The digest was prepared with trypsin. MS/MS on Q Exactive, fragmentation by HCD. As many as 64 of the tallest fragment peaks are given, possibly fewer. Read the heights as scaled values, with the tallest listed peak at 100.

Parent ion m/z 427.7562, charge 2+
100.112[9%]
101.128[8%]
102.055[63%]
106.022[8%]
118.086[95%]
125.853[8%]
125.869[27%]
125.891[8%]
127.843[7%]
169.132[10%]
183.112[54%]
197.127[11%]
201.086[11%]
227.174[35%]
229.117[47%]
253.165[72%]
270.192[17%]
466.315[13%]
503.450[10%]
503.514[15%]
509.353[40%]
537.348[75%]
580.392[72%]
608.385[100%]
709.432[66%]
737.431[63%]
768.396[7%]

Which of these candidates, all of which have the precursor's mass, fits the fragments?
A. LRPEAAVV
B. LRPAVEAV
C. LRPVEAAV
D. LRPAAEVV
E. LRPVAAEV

Answer: E, LRPVAAEV. Counting the matched b and y ions gives 3 for A, 4 for B, 4 for C, 3 for D and 6 for E.

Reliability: 0.99
Fragment ions: 118.086 -> y1 | 270.192 -> b2 | 466.315 -> b4 | 537.348 -> b5 | 608.385 -> b6 | 737.431 -> b7 | 229.117 -> y2-H2O | 253.165 -> b2-NH3 | 509.353 -> a5 | 580.392 -> a6 | 709.432 -> a7 | 169.132 -> int(PV-CO) | 197.127 -> int(PV) | 201.086 -> int(AE) | 102.055 -> imm E